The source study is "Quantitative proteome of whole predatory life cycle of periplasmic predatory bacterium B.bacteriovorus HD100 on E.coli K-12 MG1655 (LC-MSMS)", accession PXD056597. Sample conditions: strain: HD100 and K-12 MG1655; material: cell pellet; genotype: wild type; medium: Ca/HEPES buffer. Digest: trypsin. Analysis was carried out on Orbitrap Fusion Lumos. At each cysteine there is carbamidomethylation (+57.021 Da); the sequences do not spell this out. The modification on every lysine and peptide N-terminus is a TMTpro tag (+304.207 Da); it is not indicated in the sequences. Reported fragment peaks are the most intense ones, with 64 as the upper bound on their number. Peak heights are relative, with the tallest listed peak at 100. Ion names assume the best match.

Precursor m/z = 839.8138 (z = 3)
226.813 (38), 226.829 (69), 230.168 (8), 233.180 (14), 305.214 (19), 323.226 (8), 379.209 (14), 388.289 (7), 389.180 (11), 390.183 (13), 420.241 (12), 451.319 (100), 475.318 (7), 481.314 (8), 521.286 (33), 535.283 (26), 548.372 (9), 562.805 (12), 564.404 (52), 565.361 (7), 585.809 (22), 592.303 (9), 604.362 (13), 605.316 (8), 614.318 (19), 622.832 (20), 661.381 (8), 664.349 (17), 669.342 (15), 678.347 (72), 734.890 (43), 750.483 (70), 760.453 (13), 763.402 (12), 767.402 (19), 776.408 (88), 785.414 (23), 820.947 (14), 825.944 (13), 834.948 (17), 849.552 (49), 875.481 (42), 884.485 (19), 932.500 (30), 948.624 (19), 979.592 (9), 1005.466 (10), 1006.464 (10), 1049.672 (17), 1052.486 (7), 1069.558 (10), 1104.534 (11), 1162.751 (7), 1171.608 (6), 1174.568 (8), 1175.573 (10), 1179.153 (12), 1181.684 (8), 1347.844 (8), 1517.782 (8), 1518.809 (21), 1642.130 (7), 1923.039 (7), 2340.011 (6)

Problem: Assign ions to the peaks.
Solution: y1 +K 451.319, y2 +L 564.404, y3 +W 750.483, y4 +V 849.552, y5 +V 948.624, y6 +T 1049.672, y7 +L 1162.751, b1 +D 420.241, b3 +AL 604.362, b4 +G 661.381, b5 +V 760.453, b6 +D 875.481, b7 +G 932.500, b8 +H 1069.558, b8²⁺ 535.283, b9²⁺ +T 585.809, b10²⁺ +G 614.318, b11²⁺ +Q 678.347, b12²⁺ +L 734.890, b13²⁺ +T 785.414, b14²⁺ +V 834.948, b15²⁺ +V 884.485, b10-H2O²⁺ 605.316, b11-H2O²⁺ 669.342, b13-H2O²⁺ 776.408, b14-H2O²⁺ 825.944, cleaved tag 305.214

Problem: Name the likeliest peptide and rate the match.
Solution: DALGVDGHTGQLTVVWLK - high, 99%